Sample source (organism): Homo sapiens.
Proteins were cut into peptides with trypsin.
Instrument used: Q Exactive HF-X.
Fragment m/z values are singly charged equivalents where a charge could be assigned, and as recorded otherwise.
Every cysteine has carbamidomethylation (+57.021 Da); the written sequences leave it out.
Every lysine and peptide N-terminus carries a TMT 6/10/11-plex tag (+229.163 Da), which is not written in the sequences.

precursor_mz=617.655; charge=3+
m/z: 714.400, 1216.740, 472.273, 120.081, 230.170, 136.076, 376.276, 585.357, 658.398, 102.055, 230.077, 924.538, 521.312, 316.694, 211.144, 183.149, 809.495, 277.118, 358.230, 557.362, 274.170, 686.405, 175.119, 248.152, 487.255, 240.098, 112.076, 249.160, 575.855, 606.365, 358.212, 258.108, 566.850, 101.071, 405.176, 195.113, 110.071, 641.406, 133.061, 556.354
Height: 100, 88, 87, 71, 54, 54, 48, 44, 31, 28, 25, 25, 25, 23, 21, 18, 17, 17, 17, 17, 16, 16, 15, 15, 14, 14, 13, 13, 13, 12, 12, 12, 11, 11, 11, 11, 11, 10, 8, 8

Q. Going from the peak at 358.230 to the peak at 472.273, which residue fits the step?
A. Peak-to-peak difference 114.043; matches asparagine (N), residue mass 114.043.

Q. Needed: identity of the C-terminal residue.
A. It is asparagine (N).

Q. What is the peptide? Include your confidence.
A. QNLEPLFEQYINN (99%)

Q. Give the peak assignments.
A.
  133.061 y1+
  358.230 b1+
  472.273 b2+
  585.357 b3+
  714.400 b4+
  924.538 b6+
  230.077 y2-NH3+
  557.362 a3+
  686.405 a4+
  183.149 internal PL-CO
  211.144 internal PL
  240.098 internal EQ-H2O
  258.108 internal EQ
  277.118 internal FE
  358.212 internal PLF
  405.176 internal FEQ
  487.255 internal EPLF
  101.071 immonium Q
  102.055 immonium E
  120.081 immonium F
  136.076 immonium Y
  230.170 cleaved tag

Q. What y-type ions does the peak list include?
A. y1.

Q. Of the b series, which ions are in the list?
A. b1, b2, b3, b4 and b6.